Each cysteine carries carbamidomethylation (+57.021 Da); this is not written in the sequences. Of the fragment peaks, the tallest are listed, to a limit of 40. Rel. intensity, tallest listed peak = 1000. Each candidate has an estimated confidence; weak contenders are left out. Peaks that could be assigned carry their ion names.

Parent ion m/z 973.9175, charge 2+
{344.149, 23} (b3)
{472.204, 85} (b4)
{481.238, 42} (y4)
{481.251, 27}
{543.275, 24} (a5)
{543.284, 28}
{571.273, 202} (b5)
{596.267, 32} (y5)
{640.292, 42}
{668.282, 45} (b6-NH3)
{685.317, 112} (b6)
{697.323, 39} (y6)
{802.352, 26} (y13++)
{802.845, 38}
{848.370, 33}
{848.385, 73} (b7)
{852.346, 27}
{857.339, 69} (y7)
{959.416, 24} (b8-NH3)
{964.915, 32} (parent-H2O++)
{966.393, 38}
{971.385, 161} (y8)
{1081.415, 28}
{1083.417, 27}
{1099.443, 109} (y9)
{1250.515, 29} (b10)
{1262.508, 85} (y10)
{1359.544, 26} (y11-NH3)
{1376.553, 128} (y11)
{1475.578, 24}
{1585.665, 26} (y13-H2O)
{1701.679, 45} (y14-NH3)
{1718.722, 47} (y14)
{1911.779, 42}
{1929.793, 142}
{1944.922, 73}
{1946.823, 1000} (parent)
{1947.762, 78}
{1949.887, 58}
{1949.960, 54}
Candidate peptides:
  VEDQVNYQNCTDNGYK [99%]
PTMs: only the fixed ones | Explained intensity: 77% | Bond coverage: 11 of 15 | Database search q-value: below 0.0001 | Order not fixed by the main ion series: V1-E2, N13-K16

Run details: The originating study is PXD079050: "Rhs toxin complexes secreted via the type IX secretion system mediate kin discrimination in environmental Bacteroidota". The sample under study is from Chryseobacterium nematophagum. The digest was prepared with trypsin. Which instrument? timsTOF HT.